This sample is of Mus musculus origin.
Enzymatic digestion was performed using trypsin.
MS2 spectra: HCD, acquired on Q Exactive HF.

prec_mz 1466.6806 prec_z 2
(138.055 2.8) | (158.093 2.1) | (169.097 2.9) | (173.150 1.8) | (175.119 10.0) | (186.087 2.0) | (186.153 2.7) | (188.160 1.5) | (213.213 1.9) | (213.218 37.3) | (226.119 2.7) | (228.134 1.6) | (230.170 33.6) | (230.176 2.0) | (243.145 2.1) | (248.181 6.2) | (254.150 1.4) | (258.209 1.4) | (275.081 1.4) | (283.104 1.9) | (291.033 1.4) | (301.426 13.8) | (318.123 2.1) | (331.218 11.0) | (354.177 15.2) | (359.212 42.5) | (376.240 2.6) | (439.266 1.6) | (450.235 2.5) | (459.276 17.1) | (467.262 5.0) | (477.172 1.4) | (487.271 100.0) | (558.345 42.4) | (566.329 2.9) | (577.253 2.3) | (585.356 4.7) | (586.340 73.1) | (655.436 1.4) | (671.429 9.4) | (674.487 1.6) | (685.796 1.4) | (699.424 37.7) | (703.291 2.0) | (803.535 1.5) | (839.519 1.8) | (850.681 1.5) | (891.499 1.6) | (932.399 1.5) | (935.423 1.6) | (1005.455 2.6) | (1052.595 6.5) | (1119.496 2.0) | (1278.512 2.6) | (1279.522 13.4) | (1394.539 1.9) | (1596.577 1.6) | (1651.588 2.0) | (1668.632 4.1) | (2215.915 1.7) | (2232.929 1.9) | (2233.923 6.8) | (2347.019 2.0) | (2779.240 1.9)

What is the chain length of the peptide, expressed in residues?
The peptide has 25 residues.

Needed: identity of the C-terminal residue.
R (arginine).

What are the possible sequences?
[TMT6plex]-EQVLPAGQIVNC[Carbamidomethyl]DC[Carbamidomethyl]NAAGTQGNAC[Carbamidomethyl]R, probability 0.90

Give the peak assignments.
b2 at 487.271, b3 at 586.340, b1 at 359.212, a3 at 558.345, b4 at 699.424, whole tag at 230.170, a2 at 459.276, int(PAGQ) at 354.177, y12 at 1279.522, a1 at 331.218, y1 at 175.119, a4 at 671.429, y21 at 2233.923, b8 at 1052.595, int(PAGQI) at 467.262, y15 at 1668.632, int(PA) at 169.097, int(PAGQIV) at 566.329, int(PAG) at 226.119, y10 at 1005.455, y5 at 577.253, y2-NH3 at 318.123, y1-NH3 at 158.093, int(GQ) at 186.087, y11 at 1119.496, y15-NH3 at 1651.588, y22 at 2347.019, y13 at 1394.539, y21-H2O at 2215.915, int(QV) at 228.134, int(NC[Carbamidomethyl]) at 275.081

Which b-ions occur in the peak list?
b1, b2, b3, b4 and b8.

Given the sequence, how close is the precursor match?
Calculated m/z: 1466.6867; error: -4.2 ppm.